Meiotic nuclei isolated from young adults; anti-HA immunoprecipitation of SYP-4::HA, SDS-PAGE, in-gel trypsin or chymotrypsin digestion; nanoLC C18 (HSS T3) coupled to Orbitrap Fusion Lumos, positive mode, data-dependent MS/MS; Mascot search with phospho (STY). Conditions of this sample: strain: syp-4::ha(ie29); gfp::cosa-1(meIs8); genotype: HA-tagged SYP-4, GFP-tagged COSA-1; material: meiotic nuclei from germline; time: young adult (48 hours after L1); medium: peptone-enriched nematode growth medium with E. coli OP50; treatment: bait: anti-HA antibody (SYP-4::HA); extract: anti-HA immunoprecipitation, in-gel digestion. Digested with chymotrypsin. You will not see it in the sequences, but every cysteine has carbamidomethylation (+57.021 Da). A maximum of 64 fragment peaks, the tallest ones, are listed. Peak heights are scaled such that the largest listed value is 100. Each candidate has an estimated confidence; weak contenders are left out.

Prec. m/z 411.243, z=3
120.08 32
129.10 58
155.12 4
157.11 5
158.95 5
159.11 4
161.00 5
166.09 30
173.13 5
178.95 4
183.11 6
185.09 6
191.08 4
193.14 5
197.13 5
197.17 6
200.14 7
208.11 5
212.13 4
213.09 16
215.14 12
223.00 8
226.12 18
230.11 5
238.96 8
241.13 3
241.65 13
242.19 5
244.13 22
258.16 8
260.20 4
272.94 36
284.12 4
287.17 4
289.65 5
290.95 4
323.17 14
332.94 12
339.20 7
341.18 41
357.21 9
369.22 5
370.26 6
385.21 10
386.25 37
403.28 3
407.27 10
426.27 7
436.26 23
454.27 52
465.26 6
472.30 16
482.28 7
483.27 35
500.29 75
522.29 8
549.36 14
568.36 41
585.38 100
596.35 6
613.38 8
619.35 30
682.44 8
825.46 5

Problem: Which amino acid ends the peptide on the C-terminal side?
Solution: F, that is, phenylalanine.

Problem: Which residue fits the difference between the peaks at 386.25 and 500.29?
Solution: Gap 114.04: asparagine (N), residue mass 114.04.

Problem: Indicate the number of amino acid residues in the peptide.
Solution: A total of 10 residues.

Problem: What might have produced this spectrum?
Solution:
1. RTKNIPDKLF (confidence 0.99)

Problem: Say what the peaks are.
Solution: [(166.09, "y1"), (407.27, "y3"), (522.29, "y4"), (619.35, "y5"), (258.16, "b2"), (386.25, "b3"), (500.29, "b4"), (613.38, "b5"), (825.46, "b7"), (241.13, "b2-17"), (369.22, "b3-17"), (482.28, "b4-18"), (483.27, "b4-17"), (241.65, "b4-18(2+)"), (596.35, "b5-17"), (472.30, "a4"), (585.38, "a5"), (341.18, "int. PDK"), (357.21, "int. DKL"), (454.27, "int. IPDK"), (120.08, "imm(F)")]

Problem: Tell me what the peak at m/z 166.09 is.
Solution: m/z 166.09 = y1; the last residue (F), charge 1+.

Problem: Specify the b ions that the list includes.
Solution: b2, b3, b4, b5 and b7.

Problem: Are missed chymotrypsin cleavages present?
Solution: 1 (after L9).

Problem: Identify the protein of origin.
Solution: Malic enzyme (men-1, Q9U296), residues 507 to 516.